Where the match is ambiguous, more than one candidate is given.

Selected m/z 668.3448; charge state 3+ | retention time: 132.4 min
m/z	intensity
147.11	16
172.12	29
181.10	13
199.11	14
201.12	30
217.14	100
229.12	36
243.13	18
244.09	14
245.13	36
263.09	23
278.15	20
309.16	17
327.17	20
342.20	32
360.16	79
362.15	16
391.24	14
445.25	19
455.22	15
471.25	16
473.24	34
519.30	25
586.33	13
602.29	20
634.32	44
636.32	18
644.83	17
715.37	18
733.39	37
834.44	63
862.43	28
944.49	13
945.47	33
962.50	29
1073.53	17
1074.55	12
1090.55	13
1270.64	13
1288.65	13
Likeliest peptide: MLDILEPTQQTVDQLMK 99%
PTMs: none
Elemental formula: C86H147N21O29S2
Calculated mass: 2002.0115 Da
Error: +0.5 ppm
Matched intensity: 88%
Backbone bonds with an ion: 14 of 16
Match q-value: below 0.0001
Order not fixed by the main ion series: M1-L2, P7-T8
Explained peaks:
147.11  y1 +K
278.15  y2 +M
391.24  y3 +L
519.30  y4 +Q
634.32  y5 +D
733.39  y6 +V
834.44  y7 +T
962.50  y8 +Q
1090.55  y9 +Q
1288.65  y11 +PT
644.83  y11++
245.13  b2 +ML
360.16  b3 +D
473.24  b4 +I
586.33  b5 +L
715.37  b6 +E
1270.64  b11
309.16  y5-NH3++
944.49  y8-H2O
945.47  y8-NH3
1073.53  y9-NH3
636.32  y11-NH3++
217.14  a2
445.25  a4
181.10  int PT-H2O
199.11  int PT
201.12  int TV
229.12  int LD
243.13  int LE
244.09  int DQ
327.17  int PTQ
342.20  int LDI
455.22  int PTQQ
471.25  int DILE

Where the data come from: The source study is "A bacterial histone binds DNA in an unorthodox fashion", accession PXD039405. Sample details: organism: Bdellovibrio bacteriovorus; material: cells; extract: whole cell extract; method: Q Exactive, HCD, 120 min gradient. Proteins were subjected to digestion with trypsin. Fragmented using HCD.